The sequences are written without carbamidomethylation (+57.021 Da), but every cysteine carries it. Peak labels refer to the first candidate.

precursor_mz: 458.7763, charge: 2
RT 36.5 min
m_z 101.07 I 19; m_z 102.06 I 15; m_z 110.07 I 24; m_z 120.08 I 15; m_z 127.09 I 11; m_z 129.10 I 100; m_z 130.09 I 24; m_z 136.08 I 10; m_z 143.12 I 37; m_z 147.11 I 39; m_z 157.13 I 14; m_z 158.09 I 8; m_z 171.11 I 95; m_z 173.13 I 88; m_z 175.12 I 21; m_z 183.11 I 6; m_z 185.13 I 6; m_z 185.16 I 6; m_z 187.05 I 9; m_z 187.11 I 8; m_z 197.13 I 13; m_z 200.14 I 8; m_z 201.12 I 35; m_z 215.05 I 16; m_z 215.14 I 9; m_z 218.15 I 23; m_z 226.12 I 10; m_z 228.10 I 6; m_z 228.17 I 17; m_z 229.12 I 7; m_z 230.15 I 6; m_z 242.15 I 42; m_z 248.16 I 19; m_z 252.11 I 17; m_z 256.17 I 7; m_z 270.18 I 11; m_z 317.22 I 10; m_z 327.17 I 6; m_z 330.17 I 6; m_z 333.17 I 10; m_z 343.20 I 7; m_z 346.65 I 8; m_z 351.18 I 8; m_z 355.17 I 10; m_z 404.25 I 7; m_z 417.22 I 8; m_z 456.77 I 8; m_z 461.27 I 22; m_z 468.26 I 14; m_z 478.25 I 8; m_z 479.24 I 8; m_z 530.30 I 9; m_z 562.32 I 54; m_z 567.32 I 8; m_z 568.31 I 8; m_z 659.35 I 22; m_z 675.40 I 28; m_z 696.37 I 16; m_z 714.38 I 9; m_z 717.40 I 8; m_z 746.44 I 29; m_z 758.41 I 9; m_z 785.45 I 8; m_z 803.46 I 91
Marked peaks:
147.11	y1 +K
218.15	y2 +A
317.22	y3 +V
404.25	y4 +S
461.27	y5 +G
562.32	y6 +T
675.40	y7 +L
746.44	y8 +A
803.46	y9 +G
171.11	b2 +IG
242.15	b3 +A
129.10	y1-H2O
130.09	y1-NH3
200.14	y2-H2O
201.12	y2-NH3
785.45	y9-H2O
143.12	a2
157.13	internal AL-CO
185.13	internal AL
187.11	internal SV
197.13	internal LT-H2O
215.14	internal LT
Assignment: IGALTGSVAK 99%
Modified residues: none
Calculated mass: 915.5389 Da
Error: -1.0 ppm
Backbone bonds with an ion: 9 of 9
Residues whose order the peaks leave open: none

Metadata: The sample was prepared from Chlorella vulgaris. The sample: material: whole cells; treatment: spark discharge; extract: pellet; time: directly processed. Protease: trypsin. Tandem mass spectra were obtained on Q Exactive by means of HCD fragmentation.